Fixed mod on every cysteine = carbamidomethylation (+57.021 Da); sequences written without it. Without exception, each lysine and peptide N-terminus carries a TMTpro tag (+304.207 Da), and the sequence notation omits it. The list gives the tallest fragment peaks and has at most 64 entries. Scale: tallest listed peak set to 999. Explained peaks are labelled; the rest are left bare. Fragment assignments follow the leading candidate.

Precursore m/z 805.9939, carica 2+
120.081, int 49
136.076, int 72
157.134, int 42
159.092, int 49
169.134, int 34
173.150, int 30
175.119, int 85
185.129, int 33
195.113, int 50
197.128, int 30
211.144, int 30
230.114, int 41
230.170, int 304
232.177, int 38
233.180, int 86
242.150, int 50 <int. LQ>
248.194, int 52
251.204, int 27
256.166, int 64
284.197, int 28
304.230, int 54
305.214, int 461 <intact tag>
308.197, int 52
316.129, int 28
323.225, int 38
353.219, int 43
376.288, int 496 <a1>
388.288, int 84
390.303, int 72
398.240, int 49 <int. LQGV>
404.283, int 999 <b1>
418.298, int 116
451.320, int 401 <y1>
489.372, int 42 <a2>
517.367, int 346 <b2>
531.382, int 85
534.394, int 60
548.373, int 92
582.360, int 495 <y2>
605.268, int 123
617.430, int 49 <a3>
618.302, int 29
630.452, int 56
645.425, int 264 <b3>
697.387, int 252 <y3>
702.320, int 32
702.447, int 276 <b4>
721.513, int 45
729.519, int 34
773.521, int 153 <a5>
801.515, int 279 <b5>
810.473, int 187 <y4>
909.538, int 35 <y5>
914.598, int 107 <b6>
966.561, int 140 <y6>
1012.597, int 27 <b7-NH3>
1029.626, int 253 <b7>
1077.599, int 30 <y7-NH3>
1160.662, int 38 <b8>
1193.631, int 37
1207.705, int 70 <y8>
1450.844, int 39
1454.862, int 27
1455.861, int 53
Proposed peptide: VLQGVIDMK (0.99)
Chemical formula: C60[13C]14H129N13[15N]4O19S
Precursor error: +0.6 ppm
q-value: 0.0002
Stretches of unproven order: none

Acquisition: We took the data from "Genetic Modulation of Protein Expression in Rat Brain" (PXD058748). The sample is from Rattus norvegicus. Recorded for this sample: material: whole brain. Enzyme used for proteolysis: trypsin. The mass spectrometer used was Orbitrap Fusion, with HCD as the fragmentation method.